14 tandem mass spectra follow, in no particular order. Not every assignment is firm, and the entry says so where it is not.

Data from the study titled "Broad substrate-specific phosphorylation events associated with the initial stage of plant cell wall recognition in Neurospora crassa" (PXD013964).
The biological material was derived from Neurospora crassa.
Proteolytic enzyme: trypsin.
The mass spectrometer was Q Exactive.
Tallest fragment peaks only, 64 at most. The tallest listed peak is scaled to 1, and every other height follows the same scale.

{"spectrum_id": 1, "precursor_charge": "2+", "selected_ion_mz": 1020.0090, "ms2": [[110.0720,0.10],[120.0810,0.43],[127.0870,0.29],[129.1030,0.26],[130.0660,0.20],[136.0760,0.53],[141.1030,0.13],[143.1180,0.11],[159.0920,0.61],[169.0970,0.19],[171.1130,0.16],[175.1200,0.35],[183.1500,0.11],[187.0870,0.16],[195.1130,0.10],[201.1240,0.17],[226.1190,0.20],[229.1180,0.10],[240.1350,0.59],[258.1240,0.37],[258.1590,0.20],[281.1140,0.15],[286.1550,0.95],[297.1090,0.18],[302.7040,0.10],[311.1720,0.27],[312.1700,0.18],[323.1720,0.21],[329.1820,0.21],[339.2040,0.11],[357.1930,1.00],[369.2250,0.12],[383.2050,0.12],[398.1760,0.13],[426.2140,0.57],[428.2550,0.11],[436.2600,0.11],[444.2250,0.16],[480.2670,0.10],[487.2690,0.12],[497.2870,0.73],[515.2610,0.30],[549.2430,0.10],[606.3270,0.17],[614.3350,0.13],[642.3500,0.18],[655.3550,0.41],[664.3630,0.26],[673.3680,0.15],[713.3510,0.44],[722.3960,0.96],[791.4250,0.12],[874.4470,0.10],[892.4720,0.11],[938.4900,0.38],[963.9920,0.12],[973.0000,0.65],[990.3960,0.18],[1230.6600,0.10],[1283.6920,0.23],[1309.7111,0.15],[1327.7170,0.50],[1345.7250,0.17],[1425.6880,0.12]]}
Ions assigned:
175.12  y1 +R
497.29  y5
722.40  y7 +PQ
1425.69  y13
713.35  y13 2+
286.16  b2 +VW
357.19  b3 +A
614.34  b6 +VSA
383.21  y4-NH3
791.43  y8-H3PO4
892.47  y9-H3PO4
1230.66  y12-H3PO4
1327.72  y13-H3PO4
664.36  y13-H3PO4 2+
258.16  a2
226.12  int. GPA
323.17  int. PPQ
329.18  int. AVSA
339.20  int. PQL
436.26  int. PPQL
444.23  int. WAVS
159.09  W immonium
Top candidate: VWAVSAPPQLTS(ph)PQPGPAR
Estimated confidence: probable, 85%
Could also be: VWAVSAPPQLT(ph)SPQPGPAR, outside chance, 5%; VWASVAPPQLTS(ph)PQPGPAR, outside chance, 5%
Modified residues: phosphorylation on S12
Protein: Striatin Pro11 (ham-3, Q7SCF4)
Protein positions: 601-619
Species: Neurospora crassa

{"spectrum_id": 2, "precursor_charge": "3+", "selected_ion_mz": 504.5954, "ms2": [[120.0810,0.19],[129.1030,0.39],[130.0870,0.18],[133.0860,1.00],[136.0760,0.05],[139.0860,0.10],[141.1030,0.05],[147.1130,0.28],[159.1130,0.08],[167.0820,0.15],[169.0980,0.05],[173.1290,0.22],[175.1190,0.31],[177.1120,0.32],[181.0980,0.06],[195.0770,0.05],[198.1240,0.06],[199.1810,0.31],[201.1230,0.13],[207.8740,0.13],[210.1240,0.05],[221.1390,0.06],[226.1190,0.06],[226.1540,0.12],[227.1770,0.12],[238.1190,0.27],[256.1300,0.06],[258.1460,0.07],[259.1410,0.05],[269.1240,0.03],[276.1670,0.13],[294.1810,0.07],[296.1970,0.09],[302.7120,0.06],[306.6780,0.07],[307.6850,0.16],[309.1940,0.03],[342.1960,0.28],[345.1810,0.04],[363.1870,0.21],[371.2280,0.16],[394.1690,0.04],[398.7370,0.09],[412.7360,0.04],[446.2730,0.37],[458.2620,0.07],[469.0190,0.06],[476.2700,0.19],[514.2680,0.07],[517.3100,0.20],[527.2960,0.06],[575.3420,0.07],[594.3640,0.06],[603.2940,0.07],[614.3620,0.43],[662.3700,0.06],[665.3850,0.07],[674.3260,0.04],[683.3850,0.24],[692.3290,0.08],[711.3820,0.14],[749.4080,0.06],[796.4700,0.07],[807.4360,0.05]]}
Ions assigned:
147.11  y1 +K
363.19  y3 +SE
476.27  y4 +I
575.34  y5 +V
662.37  y6 +S
749.41  y7 +S
226.15  b2 +KP
692.33  b6
129.10  y1-H2O
130.09  y1-NH3
258.15  y2-H2O
345.18  y3-H2O
458.26  y4-H2O
309.19  b3-H3PO4
603.29  b5-H2O
594.36  b6-H3PO4
674.33  b6-H2O
665.39  b7-H3PO4
Top candidate: KPT(ph)ITAASSVISEK
Estimated confidence: probable, 90%
Could also be: KPTIT(ph)AASSVISEK, outside chance, 10%
Modified residues: phosphorylation on T3
Protein: Uncharacterized protein (NCU07747, Q7S1T1)
Protein positions: 109-122
Species: Neurospora crassa

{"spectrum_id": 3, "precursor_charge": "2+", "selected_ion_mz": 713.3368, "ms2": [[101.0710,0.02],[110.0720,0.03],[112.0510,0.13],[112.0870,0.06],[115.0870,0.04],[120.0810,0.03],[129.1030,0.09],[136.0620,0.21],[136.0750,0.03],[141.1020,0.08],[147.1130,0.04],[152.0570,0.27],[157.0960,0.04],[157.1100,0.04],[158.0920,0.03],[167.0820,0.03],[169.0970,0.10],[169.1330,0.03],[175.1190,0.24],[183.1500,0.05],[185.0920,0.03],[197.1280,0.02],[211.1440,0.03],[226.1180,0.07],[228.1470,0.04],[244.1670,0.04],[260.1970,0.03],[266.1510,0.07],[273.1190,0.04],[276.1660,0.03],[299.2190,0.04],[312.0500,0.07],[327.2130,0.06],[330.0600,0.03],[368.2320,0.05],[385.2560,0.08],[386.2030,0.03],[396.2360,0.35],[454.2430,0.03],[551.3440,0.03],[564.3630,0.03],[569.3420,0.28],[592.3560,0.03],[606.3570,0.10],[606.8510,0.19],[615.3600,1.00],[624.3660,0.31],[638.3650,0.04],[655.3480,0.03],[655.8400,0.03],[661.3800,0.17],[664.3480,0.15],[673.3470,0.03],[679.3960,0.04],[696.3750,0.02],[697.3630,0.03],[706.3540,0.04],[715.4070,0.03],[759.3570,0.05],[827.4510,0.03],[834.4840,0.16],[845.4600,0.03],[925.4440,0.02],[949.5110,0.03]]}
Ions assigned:
175.12  y1 +R
385.26  y3 +PL
569.34  y5 +PS
228.15  b2 +RA
327.21  b3 +V
157.11  y1-H2O
158.09  y1-NH3
368.23  y3-NH3
638.37  y6-H3PO4
834.48  y8-H3PO4
396.24  b4-H3PO4
592.36  b6-H3PO4
759.36  b7-H3PO4
299.22  a3
664.35  p-H3PO4 2+
112.09  R-NH3 immonium
Top candidate: RAVS(ph)PVS(ph)PSPLR
Estimated confidence: probable, 95%
Modified residues: phosphorylation on S4 and phosphorylation on S7
Protein: Calmodulin (NCU00171, Q7RXB6)
Protein positions: 40-51
Species: Neurospora crassa

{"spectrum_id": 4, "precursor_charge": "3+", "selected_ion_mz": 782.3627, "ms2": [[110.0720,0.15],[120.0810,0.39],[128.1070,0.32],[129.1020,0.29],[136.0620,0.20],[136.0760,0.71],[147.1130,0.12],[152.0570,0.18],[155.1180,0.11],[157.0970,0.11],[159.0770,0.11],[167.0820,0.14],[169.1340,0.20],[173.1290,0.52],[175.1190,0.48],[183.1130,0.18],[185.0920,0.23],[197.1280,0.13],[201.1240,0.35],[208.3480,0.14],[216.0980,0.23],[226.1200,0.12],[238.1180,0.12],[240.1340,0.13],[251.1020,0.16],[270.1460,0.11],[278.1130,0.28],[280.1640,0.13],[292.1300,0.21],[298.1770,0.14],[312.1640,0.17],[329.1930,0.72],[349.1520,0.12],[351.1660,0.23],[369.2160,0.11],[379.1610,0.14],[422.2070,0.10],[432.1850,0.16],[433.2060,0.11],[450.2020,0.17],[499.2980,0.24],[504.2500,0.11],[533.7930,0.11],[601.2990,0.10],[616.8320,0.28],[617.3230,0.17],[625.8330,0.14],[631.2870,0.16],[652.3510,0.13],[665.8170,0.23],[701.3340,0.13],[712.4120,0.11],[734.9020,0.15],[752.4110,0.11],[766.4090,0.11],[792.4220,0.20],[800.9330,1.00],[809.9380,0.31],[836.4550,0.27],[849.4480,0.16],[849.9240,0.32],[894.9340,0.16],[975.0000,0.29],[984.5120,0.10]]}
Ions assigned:
175.12  y1 +R
329.19  y3 +PG
499.30  y5 +GL
712.41  y7 +NV
201.12  b2 +VT
312.16  y3-NH3
533.79  y10-H3PO4 2+
665.82  y12-H3PO4 2+
701.33  y13-H3PO4 2+
849.92  y16-H3PO4 2+
183.11  b2-H2O
240.13  b3-H2O
173.13  a2
216.10  int. TGG
278.11  int. GGY
280.16  int. PSI-H2O
292.13  int. GYA
298.18  int. PSI
349.15  int. GGYA
369.22  int. APSI
379.16  int. TGGY
136.08  Y immonium
Top candidate: VTGGYAPSIAPS(ph)ERS(ph)NVGLPGR
Estimated confidence: favoured, 80%

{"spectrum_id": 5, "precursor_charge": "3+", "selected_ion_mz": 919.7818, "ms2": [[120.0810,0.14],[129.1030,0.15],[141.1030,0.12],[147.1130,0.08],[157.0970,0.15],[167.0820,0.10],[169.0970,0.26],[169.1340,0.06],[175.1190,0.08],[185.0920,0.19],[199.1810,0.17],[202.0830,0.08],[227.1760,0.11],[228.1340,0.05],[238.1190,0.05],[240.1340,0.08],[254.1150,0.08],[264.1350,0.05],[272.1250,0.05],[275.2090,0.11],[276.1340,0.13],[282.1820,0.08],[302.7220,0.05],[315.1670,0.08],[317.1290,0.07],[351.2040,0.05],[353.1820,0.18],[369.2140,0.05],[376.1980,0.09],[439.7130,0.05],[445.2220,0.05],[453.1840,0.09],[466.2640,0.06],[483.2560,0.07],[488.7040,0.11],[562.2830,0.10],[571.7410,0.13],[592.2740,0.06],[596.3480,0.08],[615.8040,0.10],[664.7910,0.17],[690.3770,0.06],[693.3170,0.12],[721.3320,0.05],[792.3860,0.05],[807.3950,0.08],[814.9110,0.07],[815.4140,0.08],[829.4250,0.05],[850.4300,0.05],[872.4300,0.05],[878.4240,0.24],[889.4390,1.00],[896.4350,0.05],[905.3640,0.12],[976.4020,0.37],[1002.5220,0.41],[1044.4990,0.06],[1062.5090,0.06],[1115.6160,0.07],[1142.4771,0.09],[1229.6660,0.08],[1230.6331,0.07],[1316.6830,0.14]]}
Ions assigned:
175.12  y1 +R
376.20  y3 +SN
592.27  y5 +SE
693.32  y6 +T
792.39  y7 +V
889.44  y8 +P
445.22  y8 2+
1002.52  y9 +L
1115.62  y10 +I
1316.68  y12 +SN
905.36  b9
453.18  b9 2+
976.40  b10 +A
488.70  b10 2+
664.79  b14 2+
721.33  b15 2+ +I
807.40  b9-H3PO4
439.71  b10-H3PO4 2+
1062.51  b12-H3PO4
1142.48  b12-H2O
571.74  b12-H2O 2+
615.80  b14-H3PO4 2+
829.43  b18-H3PO4 2+
141.10  int. AP-CO
157.10  int. PS-CO
167.08  int. PS-H2O
169.10  int. AP
185.09  int. PS
199.18  int. IL-CO
202.08  int. SN
227.18  int. IL
228.13  int. NI
240.13  int. AAP
282.18  int. PAI
315.17  int. ISN
353.18  int. APSP
369.21  int. SPAI
466.26  int. PSPAI
483.26  int. PAISN
Top candidate: RGS(ph)HATSGAAPSPAISNILPVTSESNR
Estimated confidence: uncertain, 45%
Could also be: RGSHATS(ph)GAAPSPAISNILPVTSESNR, outside chance, 30%; RGSHAT(ph)SGAAPSPAISNILPVTSESNR, outside chance, 20%
Protein: General negative regulator of transcription subunit 4 (NCU04073, Q7RZE6)
Protein positions: 313-339
Species: Neurospora crassa

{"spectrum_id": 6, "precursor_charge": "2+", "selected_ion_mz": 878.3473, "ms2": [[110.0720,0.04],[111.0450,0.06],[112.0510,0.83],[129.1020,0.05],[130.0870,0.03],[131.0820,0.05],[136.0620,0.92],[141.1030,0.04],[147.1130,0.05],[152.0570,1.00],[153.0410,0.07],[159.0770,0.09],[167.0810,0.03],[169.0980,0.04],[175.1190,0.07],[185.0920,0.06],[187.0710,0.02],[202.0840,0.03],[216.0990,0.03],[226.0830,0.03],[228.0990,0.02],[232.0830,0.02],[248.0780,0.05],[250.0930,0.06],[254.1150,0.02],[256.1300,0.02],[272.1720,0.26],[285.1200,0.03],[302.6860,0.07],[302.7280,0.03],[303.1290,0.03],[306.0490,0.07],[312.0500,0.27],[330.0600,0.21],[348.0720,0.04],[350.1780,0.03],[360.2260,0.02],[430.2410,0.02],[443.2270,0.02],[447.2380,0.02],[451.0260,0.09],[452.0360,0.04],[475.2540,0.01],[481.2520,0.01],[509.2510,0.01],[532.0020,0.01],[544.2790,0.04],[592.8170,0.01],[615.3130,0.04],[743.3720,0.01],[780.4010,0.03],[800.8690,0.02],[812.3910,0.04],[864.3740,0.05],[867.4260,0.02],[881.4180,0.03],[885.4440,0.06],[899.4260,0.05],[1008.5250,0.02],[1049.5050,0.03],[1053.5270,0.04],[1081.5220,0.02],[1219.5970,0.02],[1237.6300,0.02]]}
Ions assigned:
147.11  y1 +K
360.23  y3 +NV
475.25  y4 +D
159.08  b2 +SA
129.10  y1-H2O
130.09  y1-NH3
544.28  y5-H3PO4
615.31  y6-H3PO4
743.37  y7-H3PO4
228.10  b3-H2O
131.08  a2
Top candidate: SASNTS(ph)LSSQAS(ph)DNVK
Estimated confidence: outside chance, 30%
Could also be: SASNT(ph)SLSSQAS(ph)DNVK, outside chance, 25%; SAS(ph)NTSLSSQAS(ph)DNVK, outside chance, 20%; SASNTSLS(ph)SQAS(ph)DNVK, outside chance, 5%

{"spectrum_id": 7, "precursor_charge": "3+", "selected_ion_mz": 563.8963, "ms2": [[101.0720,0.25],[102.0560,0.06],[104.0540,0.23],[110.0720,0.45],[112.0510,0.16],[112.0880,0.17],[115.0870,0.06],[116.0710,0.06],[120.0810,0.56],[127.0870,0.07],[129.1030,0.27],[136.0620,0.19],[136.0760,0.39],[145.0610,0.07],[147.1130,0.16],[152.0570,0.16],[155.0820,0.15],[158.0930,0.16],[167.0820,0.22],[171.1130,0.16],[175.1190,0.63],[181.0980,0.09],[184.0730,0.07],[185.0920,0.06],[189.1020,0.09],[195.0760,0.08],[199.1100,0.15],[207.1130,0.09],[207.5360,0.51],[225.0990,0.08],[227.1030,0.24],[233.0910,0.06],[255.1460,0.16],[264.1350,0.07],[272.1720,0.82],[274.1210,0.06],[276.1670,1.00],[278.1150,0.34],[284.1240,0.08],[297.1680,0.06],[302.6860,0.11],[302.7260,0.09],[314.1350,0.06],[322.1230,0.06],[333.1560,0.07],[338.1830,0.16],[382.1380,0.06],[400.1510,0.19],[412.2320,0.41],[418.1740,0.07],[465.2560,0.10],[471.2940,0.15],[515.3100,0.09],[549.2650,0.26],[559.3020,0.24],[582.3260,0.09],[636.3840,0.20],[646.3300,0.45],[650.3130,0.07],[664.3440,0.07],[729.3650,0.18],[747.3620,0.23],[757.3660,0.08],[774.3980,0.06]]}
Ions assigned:
175.12  y1 +R
276.17  y2 +T
549.27  y5 +SAD
650.31  y6 +T
747.36  y7 +P
145.06  b2 +SG
158.09  y1-NH3
418.17  b5-H3PO4
284.12  int. GPE
314.14  int. PES
102.06  E immonium
112.09  R-NH3 immonium
120.08  F immonium
Top candidate: SGS(ph)FGPESNPTSADTR
Estimated confidence: uncertain, 45%
Could also be: SGSFGPES(ph)NPTSADTR, outside chance, 30%; S(ph)GSFGPESNPTSADTR, outside chance, 10%
Protein: MAP kinase kinase (mek-1, Q7RYZ6)
Protein positions: 128-143
Species: Neurospora crassa

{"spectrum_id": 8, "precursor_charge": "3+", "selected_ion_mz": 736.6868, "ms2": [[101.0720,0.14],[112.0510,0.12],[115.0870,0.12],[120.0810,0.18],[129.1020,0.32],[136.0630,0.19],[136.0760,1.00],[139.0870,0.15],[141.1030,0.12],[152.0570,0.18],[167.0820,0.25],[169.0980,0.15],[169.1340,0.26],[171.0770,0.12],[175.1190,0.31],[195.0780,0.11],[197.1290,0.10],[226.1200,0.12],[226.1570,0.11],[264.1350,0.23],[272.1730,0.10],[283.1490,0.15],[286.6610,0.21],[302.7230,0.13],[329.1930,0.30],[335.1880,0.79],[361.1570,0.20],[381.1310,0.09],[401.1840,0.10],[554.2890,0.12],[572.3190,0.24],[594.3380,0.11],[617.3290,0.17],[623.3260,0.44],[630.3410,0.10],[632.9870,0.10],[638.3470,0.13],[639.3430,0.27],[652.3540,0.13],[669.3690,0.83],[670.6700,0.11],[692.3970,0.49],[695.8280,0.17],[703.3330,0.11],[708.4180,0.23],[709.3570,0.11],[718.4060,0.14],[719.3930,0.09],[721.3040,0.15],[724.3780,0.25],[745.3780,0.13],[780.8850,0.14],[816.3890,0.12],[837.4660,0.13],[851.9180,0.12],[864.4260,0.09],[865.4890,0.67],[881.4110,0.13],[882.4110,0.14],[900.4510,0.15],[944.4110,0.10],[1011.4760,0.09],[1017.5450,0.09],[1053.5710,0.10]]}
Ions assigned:
175.12  y1 +R
572.32  y6
286.66  y6 2+
669.37  y7 +P
335.19  y7 2+
865.49  y9 +PV
1053.57  y11 +ST
639.34  y13-NH3 2+
401.18  b4-H3PO4
944.41  b10-H3PO4
101.07  Q immonium
136.08  Y immonium
Top candidate: YS(ph)PAPSSGSQLSTPVPPAAASR
Estimated confidence: uncertain, 60%
Could also be: YSPAPSSGS(ph)QLSTPVPPAAASR, outside chance, 10%; YSPAPS(ph)SGSQLSTPVPPAAASR, outside chance, 5%; YSPAPSS(ph)GSQLSTPVPPAAASR, outside chance, 5%
Protein: COPII coat assembly protein sec16 (sec16, Q9HEC9)
Protein positions: 792-813
Species: Neurospora crassa

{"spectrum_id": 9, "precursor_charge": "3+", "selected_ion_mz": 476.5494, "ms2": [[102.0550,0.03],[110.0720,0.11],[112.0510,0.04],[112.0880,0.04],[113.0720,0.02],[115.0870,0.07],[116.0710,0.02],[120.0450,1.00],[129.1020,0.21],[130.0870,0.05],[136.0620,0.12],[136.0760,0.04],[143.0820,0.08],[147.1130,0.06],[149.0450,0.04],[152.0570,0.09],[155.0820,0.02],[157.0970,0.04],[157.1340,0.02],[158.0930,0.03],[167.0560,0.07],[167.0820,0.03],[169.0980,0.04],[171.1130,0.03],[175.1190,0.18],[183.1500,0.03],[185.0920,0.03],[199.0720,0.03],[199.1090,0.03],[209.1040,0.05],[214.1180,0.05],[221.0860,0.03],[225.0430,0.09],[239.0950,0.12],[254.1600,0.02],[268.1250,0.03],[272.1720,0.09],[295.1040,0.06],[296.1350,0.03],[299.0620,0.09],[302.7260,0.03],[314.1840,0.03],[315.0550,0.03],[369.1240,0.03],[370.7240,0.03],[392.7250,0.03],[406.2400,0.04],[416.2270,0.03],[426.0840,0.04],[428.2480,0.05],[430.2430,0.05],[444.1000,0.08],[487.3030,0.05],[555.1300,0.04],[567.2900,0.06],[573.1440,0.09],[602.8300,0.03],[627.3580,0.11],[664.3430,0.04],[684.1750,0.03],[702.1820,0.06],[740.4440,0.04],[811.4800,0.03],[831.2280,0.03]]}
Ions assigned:
175.12  y1 +R
272.17  y2 +P
209.10  b2 +HA
296.14  b3 +S
158.09  y1-NH3
254.16  y2-H2O
567.29  y5-H2O
664.34  y6-H2O
102.06  E immonium
110.07  H immonium
112.09  R-NH3 immonium
Top candidate: HASPTAT(ph)PPESPR
Estimated confidence: uncertain, 50%
Could also be: HASPTATPPES(ph)PR, uncertain, 40%
Protein: WASP-like protein las17p (NCU07438, Q7SF15)
Protein positions: 162-174
Species: Neurospora crassa

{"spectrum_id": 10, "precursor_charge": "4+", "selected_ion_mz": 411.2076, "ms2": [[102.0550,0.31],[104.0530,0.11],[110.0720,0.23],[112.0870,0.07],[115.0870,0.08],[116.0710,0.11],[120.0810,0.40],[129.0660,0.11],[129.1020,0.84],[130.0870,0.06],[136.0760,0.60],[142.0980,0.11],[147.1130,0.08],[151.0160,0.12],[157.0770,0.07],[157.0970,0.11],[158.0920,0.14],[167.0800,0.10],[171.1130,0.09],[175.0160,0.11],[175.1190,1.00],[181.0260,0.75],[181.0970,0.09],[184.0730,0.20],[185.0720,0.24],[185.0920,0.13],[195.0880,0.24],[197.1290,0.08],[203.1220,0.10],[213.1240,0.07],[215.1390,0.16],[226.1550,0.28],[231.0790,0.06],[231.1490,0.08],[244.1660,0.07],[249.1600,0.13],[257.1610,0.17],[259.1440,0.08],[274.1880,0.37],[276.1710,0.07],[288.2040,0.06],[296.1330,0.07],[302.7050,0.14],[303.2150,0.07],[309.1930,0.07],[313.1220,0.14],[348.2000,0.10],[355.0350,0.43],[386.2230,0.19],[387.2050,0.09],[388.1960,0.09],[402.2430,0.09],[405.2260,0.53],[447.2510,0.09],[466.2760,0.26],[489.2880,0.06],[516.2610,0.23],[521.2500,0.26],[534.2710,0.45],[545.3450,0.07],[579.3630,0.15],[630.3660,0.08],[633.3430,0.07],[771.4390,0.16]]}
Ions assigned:
175.12  y1 +R
274.19  y2 +V
405.23  y3 +M
534.27  y4 +E
633.34  y5 +V
276.17  b2 +KF
630.37  b5 +EPK
158.09  y1-NH3
257.16  y2-NH3
516.26  y4-H2O
259.14  b2-NH3
387.21  b3-H2O
102.06  E immonium
104.05  M immonium
112.09  R-NH3 immonium
120.08  F immonium
Top candidate: KFEPKT(ph)PTVEMVR
Estimated confidence: probable, 90%
Could also be: KFEPKTPT(ph)VEMVR, outside chance, 10%
Modified residues: phosphorylation on T6
Protein: Uncharacterized protein (NCU04732, Q7S6H3)
Protein positions: 615-627
Species: Neurospora crassa

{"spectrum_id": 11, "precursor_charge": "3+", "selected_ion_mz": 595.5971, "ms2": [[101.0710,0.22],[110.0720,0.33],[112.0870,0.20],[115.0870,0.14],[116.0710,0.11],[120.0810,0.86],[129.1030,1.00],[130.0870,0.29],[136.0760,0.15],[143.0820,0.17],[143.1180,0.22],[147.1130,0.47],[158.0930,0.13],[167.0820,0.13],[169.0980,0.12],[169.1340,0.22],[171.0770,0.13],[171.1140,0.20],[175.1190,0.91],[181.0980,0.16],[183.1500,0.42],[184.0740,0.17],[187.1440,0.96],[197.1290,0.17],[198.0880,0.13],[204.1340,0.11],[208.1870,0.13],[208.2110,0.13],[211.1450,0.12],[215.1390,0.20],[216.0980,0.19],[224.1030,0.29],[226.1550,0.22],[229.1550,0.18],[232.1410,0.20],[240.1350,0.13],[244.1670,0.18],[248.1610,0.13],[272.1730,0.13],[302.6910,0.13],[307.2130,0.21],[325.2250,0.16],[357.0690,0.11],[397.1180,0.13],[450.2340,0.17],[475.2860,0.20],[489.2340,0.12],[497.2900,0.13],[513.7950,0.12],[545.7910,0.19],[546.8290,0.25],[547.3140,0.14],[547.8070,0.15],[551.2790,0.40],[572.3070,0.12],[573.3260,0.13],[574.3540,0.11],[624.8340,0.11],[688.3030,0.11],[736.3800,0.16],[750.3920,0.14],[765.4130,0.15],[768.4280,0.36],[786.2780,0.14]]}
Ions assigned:
175.12  y1 +R
450.23  y4 +TSS
551.28  y5 +T
765.41  y7 +TI
786.28  b7
158.09  y1-NH3
688.30  b7-H3PO4
112.09  R-NH3 immonium
120.08  F immonium
Top candidate: RSSSS(ph)SNFSTITTSSR
Estimated confidence: outside chance, 20%
Could also be: RSSS(ph)SSNFSTITTSSR, outside chance, 20%; RSS(ph)SSSNFSTITTSSR, outside chance, 15%; RS(ph)SSSSNFSTITTSSR, outside chance, 15%

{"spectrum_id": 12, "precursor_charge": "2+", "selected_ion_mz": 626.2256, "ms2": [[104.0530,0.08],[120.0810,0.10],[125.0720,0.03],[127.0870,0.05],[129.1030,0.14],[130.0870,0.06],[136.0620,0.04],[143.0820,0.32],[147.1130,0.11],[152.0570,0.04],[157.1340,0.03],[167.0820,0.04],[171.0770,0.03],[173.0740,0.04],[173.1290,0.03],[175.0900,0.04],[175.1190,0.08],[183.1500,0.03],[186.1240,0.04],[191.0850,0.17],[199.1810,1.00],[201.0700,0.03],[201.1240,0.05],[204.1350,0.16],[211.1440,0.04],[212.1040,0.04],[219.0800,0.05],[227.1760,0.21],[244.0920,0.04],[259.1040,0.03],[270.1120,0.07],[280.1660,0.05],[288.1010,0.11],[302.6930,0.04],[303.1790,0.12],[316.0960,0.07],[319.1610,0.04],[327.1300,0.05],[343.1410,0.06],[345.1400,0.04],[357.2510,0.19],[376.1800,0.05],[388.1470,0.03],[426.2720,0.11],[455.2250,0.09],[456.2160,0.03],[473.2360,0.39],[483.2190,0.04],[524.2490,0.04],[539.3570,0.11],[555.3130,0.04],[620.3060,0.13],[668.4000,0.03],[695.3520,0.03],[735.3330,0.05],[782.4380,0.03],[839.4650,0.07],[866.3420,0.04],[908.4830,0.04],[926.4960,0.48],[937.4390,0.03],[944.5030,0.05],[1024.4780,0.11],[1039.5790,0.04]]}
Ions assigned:
147.11  y1 +K
204.14  y2 +G
319.16  y3 +D
376.18  y4 +G
473.24  y5 +P
620.31  y6 +F
735.33  y7 +D
219.08  b2 +SM
129.10  y1-H2O
130.09  y1-NH3
186.12  y2-H2O
455.23  y5-H2O
201.07  b2-H2O
288.10  b3-H3PO4
191.09  a2
327.13  int. PGDG
104.05  M immonium
120.08  F immonium
Top candidate: SMS(ph)MDFPGDGK
Estimated confidence: probable, 95%
Modified residues: phosphorylation on S3
Protein: Glycerophosphocholine phosphodiesterase Gde1 (NCU01747, Q1K5R7)
Protein positions: 946-956
Species: Neurospora crassa

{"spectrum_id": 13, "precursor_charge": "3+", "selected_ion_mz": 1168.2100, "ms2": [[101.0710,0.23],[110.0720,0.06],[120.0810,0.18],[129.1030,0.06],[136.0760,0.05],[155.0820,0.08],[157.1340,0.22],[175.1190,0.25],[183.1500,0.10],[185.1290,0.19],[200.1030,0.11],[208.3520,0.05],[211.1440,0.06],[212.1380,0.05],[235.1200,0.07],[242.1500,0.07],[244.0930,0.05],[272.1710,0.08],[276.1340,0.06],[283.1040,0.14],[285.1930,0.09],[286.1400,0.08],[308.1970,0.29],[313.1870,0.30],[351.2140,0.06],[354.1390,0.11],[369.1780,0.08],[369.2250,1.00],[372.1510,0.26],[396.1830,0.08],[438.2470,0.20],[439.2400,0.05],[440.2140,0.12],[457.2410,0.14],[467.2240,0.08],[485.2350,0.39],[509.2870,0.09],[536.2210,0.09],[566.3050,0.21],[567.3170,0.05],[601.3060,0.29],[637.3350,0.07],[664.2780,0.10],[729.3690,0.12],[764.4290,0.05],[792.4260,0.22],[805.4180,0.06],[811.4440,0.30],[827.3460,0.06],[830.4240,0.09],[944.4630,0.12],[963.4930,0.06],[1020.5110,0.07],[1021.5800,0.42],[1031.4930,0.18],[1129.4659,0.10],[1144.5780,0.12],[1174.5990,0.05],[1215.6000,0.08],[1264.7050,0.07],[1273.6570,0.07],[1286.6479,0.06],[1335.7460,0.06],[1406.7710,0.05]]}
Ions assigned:
175.12  y1 +R
601.31  y6
811.44  y8 +PI
1021.58  y10 +PI
1264.71  y13 +GSV
1335.75  y14 +A
1406.77  y15 +A
185.13  b2 +AI
313.19  b3 +Q
157.13  a2
285.19  a3
200.10  int. AAG
308.20  int. PIP
101.07  Q immonium
110.07  H immonium
120.08  F immonium
Top candidate: AIQFGFDES(ph)PAITHST(ph)PHAAGSVPIPIPGSNAR
Estimated confidence: outside chance, 30%
Could also be: AIQFGFDES(ph)PAITHS(ph)TPHAAGSVPIPIPGSNAR, outside chance, 15%; AIQFGFDESPAITHS(ph)T(ph)PHAAGSVPIPIPGSNAR, outside chance, 15%; AIQFGFDES(ph)PAIT(ph)HSTPHAAGSVPIPIPGSNAR, outside chance, 10%

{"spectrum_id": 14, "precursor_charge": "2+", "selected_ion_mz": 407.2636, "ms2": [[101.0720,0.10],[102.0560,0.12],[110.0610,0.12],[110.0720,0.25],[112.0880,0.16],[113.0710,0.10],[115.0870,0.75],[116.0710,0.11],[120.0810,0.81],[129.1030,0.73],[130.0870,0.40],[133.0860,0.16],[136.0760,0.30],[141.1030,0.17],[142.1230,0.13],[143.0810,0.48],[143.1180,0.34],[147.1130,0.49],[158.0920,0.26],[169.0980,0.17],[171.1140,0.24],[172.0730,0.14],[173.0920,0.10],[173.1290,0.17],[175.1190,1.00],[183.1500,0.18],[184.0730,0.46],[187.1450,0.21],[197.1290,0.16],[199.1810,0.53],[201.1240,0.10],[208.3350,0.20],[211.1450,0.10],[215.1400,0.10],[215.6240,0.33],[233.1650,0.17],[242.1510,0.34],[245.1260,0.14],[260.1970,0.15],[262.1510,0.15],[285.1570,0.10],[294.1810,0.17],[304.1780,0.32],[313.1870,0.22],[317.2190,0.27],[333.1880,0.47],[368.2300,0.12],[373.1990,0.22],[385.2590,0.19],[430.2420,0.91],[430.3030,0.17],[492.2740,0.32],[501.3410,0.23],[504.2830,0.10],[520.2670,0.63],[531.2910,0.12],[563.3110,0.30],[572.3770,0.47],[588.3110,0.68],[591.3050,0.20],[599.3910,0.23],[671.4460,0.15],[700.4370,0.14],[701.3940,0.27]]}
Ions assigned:
147.11  y1 +K
260.20  y2 +L
317.22  y3 +G
430.30  y4 +L
501.34  y5 +A
572.38  y6 +A
671.45  y7 +V
143.08  b2 +AA
242.15  b3 +V
313.19  b4 +A
129.10  y1-H2O
130.09  y1-NH3
115.09  a2
Top candidate: AAVAALGLK
Estimated confidence: secure, 99%
Modified residues: none
Protein: alanine--glyoxylate transaminase (NCU01821, Q7RWC1)
Protein positions: 351-359
Species: Neurospora crassa